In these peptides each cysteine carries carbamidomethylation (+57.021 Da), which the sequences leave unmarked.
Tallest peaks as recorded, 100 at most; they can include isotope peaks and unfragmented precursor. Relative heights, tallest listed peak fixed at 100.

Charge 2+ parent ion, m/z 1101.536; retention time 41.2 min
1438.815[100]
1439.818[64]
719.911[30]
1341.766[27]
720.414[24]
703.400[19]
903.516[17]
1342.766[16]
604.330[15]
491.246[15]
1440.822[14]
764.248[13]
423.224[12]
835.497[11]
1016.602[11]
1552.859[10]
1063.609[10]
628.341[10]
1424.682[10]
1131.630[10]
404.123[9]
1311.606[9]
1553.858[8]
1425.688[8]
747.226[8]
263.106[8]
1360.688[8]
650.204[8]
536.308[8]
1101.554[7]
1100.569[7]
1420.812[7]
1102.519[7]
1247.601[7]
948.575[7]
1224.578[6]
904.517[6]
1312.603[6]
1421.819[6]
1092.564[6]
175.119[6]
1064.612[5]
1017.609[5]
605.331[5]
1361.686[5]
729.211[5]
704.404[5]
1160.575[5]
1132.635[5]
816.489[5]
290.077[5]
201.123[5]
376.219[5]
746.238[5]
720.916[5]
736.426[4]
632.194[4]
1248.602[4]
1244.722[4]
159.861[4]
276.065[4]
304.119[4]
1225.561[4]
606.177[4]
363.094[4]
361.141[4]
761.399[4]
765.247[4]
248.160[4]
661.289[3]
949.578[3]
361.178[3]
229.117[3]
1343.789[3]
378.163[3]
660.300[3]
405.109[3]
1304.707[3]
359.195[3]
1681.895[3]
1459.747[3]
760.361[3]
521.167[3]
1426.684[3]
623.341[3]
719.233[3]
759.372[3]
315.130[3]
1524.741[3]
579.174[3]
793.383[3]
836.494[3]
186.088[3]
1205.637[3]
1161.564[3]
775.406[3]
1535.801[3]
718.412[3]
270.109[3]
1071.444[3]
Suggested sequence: ASSDCENPPLDISIVIDQTK
Confidence: high, 99%
Theoretical neutral mass: 2201.0522 Da
Bonds covered: 14 of 19
Peak assignments: 201.123 -> int IS, 229.117 -> int LD, 248.160 -> y2, 276.065 -> int DC, 359.195 -> y3-NH3, 363.094 -> int SDC, 376.219 -> y3, 404.123 -> int CEN, 405.109 -> int DCE, 423.224 -> int PPLD, 491.246 -> y4, 521.167 -> b5, 536.308 -> int PPLDI, 604.330 -> y5, 605.331 -> y5 isotope, 623.341 -> int PPLDIS, 632.194 -> b6-H2O, 650.204 -> b6, 703.400 -> y6, 704.404 -> y6 isotope, 719.911 -> y13++, 720.414 -> y13++ isotope, 720.916 -> y13++ 2nd isotope, 746.238 -> b7-H2O, 747.226 -> b7-NH3, 764.248 -> b7, 765.247 -> b7 isotope, 816.489 -> y7, 903.516 -> y8, 904.517 -> y8 isotope, 1016.602 -> y9, 1017.609 -> y9 isotope, 1071.444 -> b10, 1131.630 -> y10, 1132.635 -> y10 isotope, 1244.722 -> y11, 1341.766 -> y12, 1342.766 -> y12 isotope, 1420.812 -> y13-H2O, 1421.819 -> y13-H2O isotope, 1438.815 -> y13, 1439.818 -> y13 isotope, 1440.822 -> y13 2nd isotope, 1552.859 -> y14, 1553.858 -> y14 isotope, 1681.895 -> y15

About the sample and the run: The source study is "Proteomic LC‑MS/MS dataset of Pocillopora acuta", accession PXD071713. The sample under study is from Pocillopora acuta. The sample: material: whole larvae (pool of 10); time: stage 4 settler. Proteolysis: trypsin. Mass spectrometer Q Exactive HF, fragmentation HCD.